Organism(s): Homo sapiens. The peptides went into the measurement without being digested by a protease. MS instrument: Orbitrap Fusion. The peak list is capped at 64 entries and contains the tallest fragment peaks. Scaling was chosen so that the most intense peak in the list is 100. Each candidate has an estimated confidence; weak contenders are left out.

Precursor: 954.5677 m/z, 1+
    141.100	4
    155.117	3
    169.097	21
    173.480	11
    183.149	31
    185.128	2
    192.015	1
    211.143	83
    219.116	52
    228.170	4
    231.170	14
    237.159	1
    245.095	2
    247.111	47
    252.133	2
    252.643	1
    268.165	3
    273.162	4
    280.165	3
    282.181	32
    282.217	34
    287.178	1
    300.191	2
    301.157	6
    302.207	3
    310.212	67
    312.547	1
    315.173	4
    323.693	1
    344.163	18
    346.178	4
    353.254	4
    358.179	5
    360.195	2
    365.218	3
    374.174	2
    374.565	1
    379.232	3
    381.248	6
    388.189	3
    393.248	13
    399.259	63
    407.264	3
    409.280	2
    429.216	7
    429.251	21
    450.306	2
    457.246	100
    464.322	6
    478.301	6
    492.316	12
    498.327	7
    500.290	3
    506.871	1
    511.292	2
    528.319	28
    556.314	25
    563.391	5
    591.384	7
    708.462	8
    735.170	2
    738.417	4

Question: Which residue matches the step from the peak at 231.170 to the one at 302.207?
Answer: The spacing comes out at 71.037. That corresponds to alanine (A), residue mass 71.037.

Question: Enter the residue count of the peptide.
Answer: 9 residues.

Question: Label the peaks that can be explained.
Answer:
231.170,y2 +LV
302.207,y3 +A
399.259,y4 +P
498.327,y5 +V
708.462,y7 +PL
247.111,b2 +M(+15.99)V
344.163,b3 +P
457.246,b4 +L
556.314,b5 +V
381.248,y4-H2O
280.165,b3-CH4SO
393.248,b4-CH4SO
492.316,b5-CH4SO
219.116,a2
429.251,a4
528.319,a5
141.100,internal-PA-CO
169.097,internal-PA
183.149,internal-PL-CO
185.128,internal-AL
211.143,internal-PL
268.165,internal-VPA
282.181,internal-PAL
310.212,internal-VPL
407.264,internal-PLVP
409.280,internal-VPLV
478.301,internal-PLVPA
591.384,internal-PLVPAL

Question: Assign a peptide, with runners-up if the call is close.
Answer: M(+15.99)VPLVPALV
Reliability: very high, 98%